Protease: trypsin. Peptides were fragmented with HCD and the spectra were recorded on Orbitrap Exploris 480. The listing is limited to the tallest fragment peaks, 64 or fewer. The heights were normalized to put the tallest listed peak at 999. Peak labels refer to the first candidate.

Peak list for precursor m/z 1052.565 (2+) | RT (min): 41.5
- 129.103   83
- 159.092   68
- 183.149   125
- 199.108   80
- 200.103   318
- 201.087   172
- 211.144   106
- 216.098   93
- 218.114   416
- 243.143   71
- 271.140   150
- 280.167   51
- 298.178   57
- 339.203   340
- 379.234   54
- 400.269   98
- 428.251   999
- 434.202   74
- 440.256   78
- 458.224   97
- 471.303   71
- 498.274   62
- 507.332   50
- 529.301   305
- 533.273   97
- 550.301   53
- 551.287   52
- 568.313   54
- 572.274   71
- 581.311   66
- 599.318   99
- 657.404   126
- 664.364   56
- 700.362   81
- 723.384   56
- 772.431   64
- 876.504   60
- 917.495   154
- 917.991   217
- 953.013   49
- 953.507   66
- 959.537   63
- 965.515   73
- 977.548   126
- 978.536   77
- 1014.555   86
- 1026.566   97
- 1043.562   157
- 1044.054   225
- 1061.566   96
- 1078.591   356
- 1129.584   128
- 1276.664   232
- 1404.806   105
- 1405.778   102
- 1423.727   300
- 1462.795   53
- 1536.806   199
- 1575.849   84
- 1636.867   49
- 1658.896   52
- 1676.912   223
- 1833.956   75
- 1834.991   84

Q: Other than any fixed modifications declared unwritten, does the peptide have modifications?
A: Negative.

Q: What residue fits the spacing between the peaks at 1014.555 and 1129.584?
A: The match is aspartate (D): gap 115.029, residue mass 115.027.

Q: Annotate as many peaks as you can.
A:
400.27  y3 +PKR
471.30  y4 +A
657.40  y6 +SV
772.43  y7 +D
1014.56  y9 +EI
1129.58  y10 +D
1276.66  y11 +F
1423.73  y12 +F
1536.81  y13 +I
1833.96  y16 +PTV
917.50  y16++
953.01  y17++ +A
200.10  b2 +QA
271.14  b3 +A
568.31  b6 +PTV
965.52  b18++
550.30  b6-H2O
551.29  b6-NH3
664.36  b7-NH3
243.14  a3
1043.56  parent-H2O++
1044.05  parent-NH3++
280.17  int PTV-H2O
298.18  int PTV
917.99  y16++ M+1
953.51  y17++ M+1

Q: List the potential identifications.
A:
1. QAAPTVIFFDEIDSVAPKR: 99%